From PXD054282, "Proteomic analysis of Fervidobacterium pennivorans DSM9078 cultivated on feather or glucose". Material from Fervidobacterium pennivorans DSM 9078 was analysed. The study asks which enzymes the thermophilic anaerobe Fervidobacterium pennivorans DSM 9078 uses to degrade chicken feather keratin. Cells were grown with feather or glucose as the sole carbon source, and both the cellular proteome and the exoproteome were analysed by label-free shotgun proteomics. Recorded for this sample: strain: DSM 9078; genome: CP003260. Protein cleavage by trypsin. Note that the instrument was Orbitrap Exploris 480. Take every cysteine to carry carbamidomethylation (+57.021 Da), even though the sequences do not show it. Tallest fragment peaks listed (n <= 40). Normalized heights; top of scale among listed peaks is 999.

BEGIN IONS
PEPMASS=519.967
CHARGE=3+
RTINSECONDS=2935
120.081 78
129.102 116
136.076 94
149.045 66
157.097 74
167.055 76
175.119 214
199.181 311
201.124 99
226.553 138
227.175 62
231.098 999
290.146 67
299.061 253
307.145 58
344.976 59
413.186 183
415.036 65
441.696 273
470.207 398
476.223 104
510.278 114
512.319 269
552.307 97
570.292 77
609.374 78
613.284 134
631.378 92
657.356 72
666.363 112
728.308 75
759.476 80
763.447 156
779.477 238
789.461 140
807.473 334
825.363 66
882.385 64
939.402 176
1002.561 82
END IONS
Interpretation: LIEVTNEKTEILR (firm)
Mods: none
Chemical formula: C68H120N18O23
Matched intensity: 22%
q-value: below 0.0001
Stretches of unproven order: E3-V4, N6-E7, T9-L12
Annotated peaks: 175.119 y1 | 631.378 y5 | 759.476 y6 | 1002.561 y8 | 552.307 y9^2+ | 666.363 y11^2+ | 227.175 b2 | 512.319 y4-H2O | 657.356 y11-H2O^2+ | 199.181 a2